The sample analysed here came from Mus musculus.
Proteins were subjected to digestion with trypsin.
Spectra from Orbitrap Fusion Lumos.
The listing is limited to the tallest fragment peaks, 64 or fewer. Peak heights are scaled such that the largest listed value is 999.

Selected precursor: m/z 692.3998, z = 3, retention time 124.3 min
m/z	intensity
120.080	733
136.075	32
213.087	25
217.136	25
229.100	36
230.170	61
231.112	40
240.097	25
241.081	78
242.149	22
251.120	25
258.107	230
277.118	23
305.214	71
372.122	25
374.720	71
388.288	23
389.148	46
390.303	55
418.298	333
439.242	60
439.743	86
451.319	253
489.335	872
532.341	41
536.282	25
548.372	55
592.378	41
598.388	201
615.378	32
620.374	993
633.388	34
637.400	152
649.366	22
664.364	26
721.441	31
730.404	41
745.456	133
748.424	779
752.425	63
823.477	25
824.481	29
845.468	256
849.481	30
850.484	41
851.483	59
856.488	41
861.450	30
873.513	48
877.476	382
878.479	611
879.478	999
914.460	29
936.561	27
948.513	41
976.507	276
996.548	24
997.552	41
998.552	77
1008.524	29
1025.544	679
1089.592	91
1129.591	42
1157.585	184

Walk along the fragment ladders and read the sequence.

The uncharged mass of the precursor at m/z 692.3998 (3+) is 2074.178 Da.

From the C-terminus, the y series, with water plus one proton (19.018) as its origin:
y1 451.319: +432.301 = K(+304.21)
y2 598.388: +147.069 = F
y3 745.456: +147.068 = F
y4 873.513: +128.057 = Q
Last y ion to MH+: 1201.67 = a gap, left open

b ladder, starting at 1.007 for a proton, read from the N-terminus:
b1 418.298: +417.291 = L/I with the terminal +304.21
b2 532.341: +114.043 = N
b3 633.388: +101.047 = T
b5 845.468: +212.080 = possibly D + P (order not shown)
b6 976.507: +131.039 = M
b7 1089.592: +113.085 = L/I

Given the precursor mass, the b ion at 1089.592 and the y ion at 873.513 break bonds that are 113.09 apart: L/I

These steps get as far as [TMTpro]-LNT[212.080 Da]MLLQFFK[TMTpro], leaving the gaps open. Leu and Ile weigh the same, so both are written L.

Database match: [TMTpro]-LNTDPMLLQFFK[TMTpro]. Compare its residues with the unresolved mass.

DP weighs 212.080, for the gap of 212.080.
Calculated mass 2074.178 Da; observed 2074.178 Da.

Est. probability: 0.99
Peak identities:
m/z 120.080: immonium F
m/z 305.214: cleaved tag
m/z 390.303: a1
m/z 418.298: b1
m/z 451.319: y1
m/z 532.341: b2
m/z 536.282: int(LQFF)
m/z 598.388: y2
m/z 615.378: b3-H2O
m/z 633.388: b3
m/z 730.404: b4-H2O
m/z 745.456: y3
m/z 845.468: b5
m/z 856.488: y4-NH3
m/z 873.513: y4
m/z 948.513: a6
m/z 976.507: b6
m/z 1089.592: b7